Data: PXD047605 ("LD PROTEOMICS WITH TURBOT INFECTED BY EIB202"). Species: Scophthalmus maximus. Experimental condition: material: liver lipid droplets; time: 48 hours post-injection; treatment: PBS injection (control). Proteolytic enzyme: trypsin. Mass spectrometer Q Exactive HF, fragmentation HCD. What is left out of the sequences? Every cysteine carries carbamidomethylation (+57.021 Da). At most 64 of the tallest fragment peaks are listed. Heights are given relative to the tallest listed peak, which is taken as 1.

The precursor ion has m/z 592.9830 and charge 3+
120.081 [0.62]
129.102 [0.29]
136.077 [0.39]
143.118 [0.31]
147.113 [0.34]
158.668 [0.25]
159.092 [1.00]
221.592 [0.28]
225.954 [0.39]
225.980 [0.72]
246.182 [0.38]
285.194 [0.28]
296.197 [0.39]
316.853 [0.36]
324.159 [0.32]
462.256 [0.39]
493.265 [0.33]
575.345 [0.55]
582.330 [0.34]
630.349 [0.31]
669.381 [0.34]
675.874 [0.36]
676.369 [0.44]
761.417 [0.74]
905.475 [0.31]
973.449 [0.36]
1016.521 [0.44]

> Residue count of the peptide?
15 residues.

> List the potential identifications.
LLFHASFAEWLTDVK
Posterior probability: 99%
Other possibilities: none found

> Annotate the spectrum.
F immonium: 120.081
y1-H2O: 129.102
y1: 147.113
W immonium: 159.092
y2: 246.182
y4: 462.256
y5: 575.345
b5: 582.330
b6: 669.381
y6: 761.417
b9: 1016.521

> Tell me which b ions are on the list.
b5, b6 and b9.

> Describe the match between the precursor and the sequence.
Theoretical m/z = 592.9822, thus error = +1.4 ppm.

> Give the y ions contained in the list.
y1, y2, y4, y5 and y6.

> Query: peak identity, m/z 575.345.
m/z 575.345 corresponds to y5, i.e. the last 5 residues (LTDVK), charge 1+.